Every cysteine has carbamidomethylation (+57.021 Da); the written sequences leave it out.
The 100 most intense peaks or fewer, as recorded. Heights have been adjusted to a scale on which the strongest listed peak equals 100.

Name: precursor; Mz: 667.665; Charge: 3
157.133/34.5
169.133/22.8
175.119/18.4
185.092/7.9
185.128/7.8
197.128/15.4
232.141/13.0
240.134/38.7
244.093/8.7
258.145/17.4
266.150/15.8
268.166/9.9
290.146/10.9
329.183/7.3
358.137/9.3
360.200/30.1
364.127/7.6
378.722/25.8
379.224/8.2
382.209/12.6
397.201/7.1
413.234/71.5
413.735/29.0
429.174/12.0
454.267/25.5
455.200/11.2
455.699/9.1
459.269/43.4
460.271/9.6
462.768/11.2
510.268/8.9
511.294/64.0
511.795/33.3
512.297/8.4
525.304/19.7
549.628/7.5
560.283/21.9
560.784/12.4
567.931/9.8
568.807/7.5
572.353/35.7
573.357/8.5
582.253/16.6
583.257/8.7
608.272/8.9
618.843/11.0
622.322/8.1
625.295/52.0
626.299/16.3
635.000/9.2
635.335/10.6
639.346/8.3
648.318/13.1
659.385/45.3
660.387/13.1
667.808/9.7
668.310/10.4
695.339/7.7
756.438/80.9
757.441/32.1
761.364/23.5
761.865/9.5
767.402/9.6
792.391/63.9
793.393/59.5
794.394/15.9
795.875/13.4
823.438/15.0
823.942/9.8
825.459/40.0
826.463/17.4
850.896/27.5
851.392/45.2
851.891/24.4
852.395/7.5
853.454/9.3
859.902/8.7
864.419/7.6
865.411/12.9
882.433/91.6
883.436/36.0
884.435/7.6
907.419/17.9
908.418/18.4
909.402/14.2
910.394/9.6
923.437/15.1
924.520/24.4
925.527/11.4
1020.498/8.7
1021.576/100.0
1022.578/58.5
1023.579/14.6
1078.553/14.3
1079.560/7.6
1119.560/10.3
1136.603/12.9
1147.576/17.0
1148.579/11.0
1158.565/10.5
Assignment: KEPVANQDPVS[Phospho]PSLVQGR
Est. probability: 0.99
Chemical formula: C82H138N25O31P | Monoisotopic mass: 1999.9728 Da | Explained intensity: 71% | Bonds covered: 14 of 17 | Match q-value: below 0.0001 | From protein: Muscarinic acetylcholine receptor M2 (Chrm2, Q9ERZ4) | Observed mass: 1999.973 Da | Order not fixed by the main ion series: K1-E2, P3-V4, P9-V10
Fragment annotation: {"169.133": "internal PV-CO", "175.119": "y1", "185.092": "internal PS", "197.128": "internal PV", "232.141": "y2", "240.134": "b2-H2O", "244.093": "internal QD", "258.145": "b2", "268.166": "internal PVA", "358.137": "internal NQD", "360.200": "y3", "364.127": "internal PVS[Phospho]", "378.722": "y7²⁺", "379.224": "y7²⁺+i", "382.209": "internal PVAN", "413.234": "y8-H3PO4²⁺", "413.735": "y8-H3PO4²⁺+i", "429.174": "internal ANQD", "454.267": "b4", "459.269": "y4", "460.271": "y4+i", "462.768": "y9-H3PO4²⁺", "510.268": "internal PVANQ", "511.294": "y10-H3PO4²⁺", "511.795": "y10-H3PO4²⁺+i", "512.297": "y10-H3PO4²⁺+2i", "525.304": "b5", "560.283": "y10²⁺", "560.784": "y10²⁺+i", "568.807": "y11-H3PO4²⁺", "572.353": "y5", "573.357": "y5+i", "622.322": "b6-NH3", "625.295": "internal PVANQD", "626.299": "internal PVANQD+i", "639.346": "b6", "659.385": "y6", "660.387": "y6+i", "756.438": "y7", "757.441": "y7+i", "767.402": "b7", "823.438": "y16-H3PO4²⁺", "823.942": "y16-H3PO4²⁺+i", "825.459": "y8-H3PO4", "826.463": "y8-H3PO4+i", "864.419": "b8-H2O", "865.411": "b8-NH3", "882.433": "b8", "883.436": "b8+i", "884.435": "b8+2i", "923.437": "y8", "924.520": "y9-H3PO4", "925.527": "y9-H3PO4+i", "1021.576": "y10-H3PO4", "1022.578": "y10-H3PO4+i", "1023.579": "y10-H3PO4+2i", "1078.553": "b10", "1079.560": "b10+i", "1119.560": "y10", "1136.603": "y11-H3PO4", "1147.576": "b11-H3PO4", "1148.579": "b11-H3PO4+i"}

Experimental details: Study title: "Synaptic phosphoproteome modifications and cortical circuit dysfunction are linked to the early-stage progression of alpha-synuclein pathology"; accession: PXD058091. The sample was prepared from Mus musculus. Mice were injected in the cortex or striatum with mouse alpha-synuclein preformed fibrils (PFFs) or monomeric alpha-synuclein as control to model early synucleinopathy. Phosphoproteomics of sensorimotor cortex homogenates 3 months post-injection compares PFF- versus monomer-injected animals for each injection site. Digestion protease: trypsin. The mass spectrometer used was Orbitrap Fusion Lumos, with HCD as the fragmentation method.